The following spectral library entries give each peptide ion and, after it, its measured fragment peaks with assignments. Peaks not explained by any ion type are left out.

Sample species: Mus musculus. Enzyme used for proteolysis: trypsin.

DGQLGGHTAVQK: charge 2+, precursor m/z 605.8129
445.285	10	y4
597.310	10	p-NH3++
665.303	15	b7
683.390	34	y6
740.408	12	y7
780.403	19	y8-NH3
797.427	100	y8
819.360	16	b9-H2O
837.381	8	b9
892.507	15	y9-H2O
910.514	44	y9
919.437	10	b10-NH3
936.449	56	b10
Probability correct: 0.99

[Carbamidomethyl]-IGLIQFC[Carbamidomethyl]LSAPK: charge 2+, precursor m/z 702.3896
228.134	32	b2
244.162	28	y2
341.216	59	b3
402.234	32	y4
454.300	27	b4
475.738	25	y8++
532.288	2	y9++
582.360	28	b5
675.348	30	y6
693.869	30	p-NH3++
822.411	84	y7
933.445	19	y8-NH3
950.472	81	y8
1063.565	100	y9
1159.611	14	y10-NH3
1233.680	18	y11
Probability correct: 0.85

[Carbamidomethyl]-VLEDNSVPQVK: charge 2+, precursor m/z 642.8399
202.079	2	internal NS
242.183	7	a2
270.182	3	b2
284.156	2	internal SVP
325.184	7	internal VPQ
357.208	3	y3-NH3
359.119	4	internal EDN
371.221	2	a3
399.230	1	b3
424.255	1	internal VPQV
453.275	3	y4-H2O
454.263	1	y4-NH3
471.291	84	y4
514.248	2	b4
570.353	6	y5
628.286	2	b5
657.398	4	y6
697.313	13	b6-H2O
715.319	5	b6
771.435	17	y7
786.396	3	a7
796.383	5	b7-H2O
814.380	2	b7
886.451	31	y8
997.501	6	y9-H2O
1015.498	100	y9
1110.578	1	y10-H2O
1128.580	30	y10
Probability correct: 0.85